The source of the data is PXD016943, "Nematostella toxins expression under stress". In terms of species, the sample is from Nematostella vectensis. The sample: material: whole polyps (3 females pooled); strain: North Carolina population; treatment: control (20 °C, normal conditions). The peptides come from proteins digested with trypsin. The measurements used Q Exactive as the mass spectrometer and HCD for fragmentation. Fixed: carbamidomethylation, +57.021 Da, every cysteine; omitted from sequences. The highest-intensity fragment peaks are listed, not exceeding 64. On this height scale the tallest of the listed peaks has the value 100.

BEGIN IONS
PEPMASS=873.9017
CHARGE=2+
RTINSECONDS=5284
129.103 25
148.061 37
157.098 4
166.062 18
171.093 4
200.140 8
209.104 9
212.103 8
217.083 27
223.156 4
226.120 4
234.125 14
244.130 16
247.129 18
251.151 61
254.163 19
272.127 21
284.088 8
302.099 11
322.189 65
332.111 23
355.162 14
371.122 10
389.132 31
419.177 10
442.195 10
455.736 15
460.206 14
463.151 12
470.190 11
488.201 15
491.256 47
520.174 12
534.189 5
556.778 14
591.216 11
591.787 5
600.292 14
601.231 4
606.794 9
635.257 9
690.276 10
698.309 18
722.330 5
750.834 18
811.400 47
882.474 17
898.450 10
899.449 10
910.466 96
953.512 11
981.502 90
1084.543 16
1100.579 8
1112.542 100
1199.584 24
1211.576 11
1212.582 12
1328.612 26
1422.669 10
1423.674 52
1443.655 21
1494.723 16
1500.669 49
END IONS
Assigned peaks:
  148.061 y1
  247.129 y2
  419.177 y4
  635.257 y6
  254.163 b2
  698.309 b6
  811.400 b7
  910.466 b8
  455.736 b8 2+
  981.502 b9
  491.256 b9 2+
  1112.542 b10
  556.778 b10 2+
  1199.584 b11
  600.292 b11 2+
  1328.612 b12
  1443.655 b13
  722.330 b13 2+
  1500.669 b14
  750.834 b14 2+
  591.787 b11-NH3 2+
  882.474 a8
  953.512 a9
  1084.543 a10
  129.103 GV-CO internal
  157.098 GV internal
  217.083 SE internal
  272.127 DGV internal
  284.088 EDG-H2O internal
  302.099 EDG internal
  332.111 SED internal
  389.132 SEDG internal
  463.151 MSED internal
Leading candidate: RPGEEEIVAMSEDGVE
Certainty: 99%
Modified residues: none
Elemental formula: C71H115N19O30S
Error: +6.3 ppm
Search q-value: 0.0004
Observed mass: 1745.789 Da
Termini: one end was not made by the enzyme
Order not fixed by the main ion series: R1-P2, G3-E6